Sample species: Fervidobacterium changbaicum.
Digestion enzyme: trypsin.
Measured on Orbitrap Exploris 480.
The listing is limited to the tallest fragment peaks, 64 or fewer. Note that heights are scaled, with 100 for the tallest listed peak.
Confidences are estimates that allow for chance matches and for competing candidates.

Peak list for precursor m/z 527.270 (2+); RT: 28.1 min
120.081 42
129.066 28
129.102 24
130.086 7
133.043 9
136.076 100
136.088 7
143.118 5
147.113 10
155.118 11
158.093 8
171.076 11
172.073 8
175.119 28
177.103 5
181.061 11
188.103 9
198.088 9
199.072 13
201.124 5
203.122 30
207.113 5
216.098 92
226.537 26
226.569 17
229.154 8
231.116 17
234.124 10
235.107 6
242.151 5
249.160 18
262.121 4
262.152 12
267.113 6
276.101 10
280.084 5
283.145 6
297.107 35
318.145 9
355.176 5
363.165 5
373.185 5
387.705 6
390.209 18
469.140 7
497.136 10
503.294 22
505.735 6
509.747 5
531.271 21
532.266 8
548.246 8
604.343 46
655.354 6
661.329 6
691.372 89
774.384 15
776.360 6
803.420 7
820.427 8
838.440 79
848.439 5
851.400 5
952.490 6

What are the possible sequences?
{"TNFSTIQSR": 0.99}

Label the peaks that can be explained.
m/z 120.081: immonium F
m/z 158.093: y1-NH3
m/z 175.119: y1
m/z 188.103: a2
m/z 198.088: b2-H2O
m/z 199.072: b2-NH3
m/z 207.113: int(FS-CO)
m/z 216.098: b2
m/z 234.124: int(NF-CO)
m/z 235.107: int(FS)
m/z 242.151: int(IQ)
m/z 262.121: int(NF)
m/z 262.152: y2
m/z 363.165: b3
m/z 373.185: y3-NH3
m/z 390.209: y3
m/z 503.294: y4
m/z 604.343: y5
m/z 691.372: y6
m/z 774.384: b7-H2O
m/z 820.427: y7-H2O
m/z 838.440: y7
m/z 952.490: y8

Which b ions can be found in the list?
b2 and b3.

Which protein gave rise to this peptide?
Small ribosomal subunit protein uS2 (rpsB, A0ABX5QSR8), residues 102 to 110.

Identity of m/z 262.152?
m/z 262.152 is identified as y2, representing the last 2 residues (SR), charge 1+.

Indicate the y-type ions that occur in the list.
y1, y2, y3, y4, y5, y6, y7 and y8.